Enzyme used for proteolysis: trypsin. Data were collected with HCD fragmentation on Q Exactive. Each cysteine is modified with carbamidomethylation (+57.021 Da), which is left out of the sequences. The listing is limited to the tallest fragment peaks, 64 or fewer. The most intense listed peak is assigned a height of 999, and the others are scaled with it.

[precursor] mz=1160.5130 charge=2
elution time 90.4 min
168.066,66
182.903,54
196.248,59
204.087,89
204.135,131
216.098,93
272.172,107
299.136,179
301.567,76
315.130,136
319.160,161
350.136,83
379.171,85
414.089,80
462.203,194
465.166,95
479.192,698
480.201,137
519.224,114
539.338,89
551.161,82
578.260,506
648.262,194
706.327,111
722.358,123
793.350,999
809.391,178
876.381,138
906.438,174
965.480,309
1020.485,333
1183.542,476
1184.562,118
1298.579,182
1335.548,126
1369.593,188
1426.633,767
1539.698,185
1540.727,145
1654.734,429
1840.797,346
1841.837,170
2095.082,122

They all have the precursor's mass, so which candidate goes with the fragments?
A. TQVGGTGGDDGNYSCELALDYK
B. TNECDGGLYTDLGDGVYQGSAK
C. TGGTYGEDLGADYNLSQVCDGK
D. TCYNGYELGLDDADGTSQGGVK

Selected: C, TGGTYGEDLGADYNLSQVCDGK. Series b and y, matched ions: 0 for A, 1 for B, 18 for C and 0 for D.

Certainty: 0.99
Interpreted peaks:
204.135	y_2
216.098	b_3
299.136	b_4-H2O
319.160	y_3
350.136	int. YGE
462.203	b_5-H2O
479.192	y_4
480.201	b_5
519.224	b_6-H2O
578.260	y_5
648.262	b_7-H2O
706.327	y_6
793.350	y_7
876.381	b_9-H2O
906.438	y_8
1020.485	y_9
1183.542	y_10
1298.579	y_11
1369.593	y_12
1426.633	y_13
1539.698	y_14
1654.734	y_15
1840.797	y_17
1841.837	b_18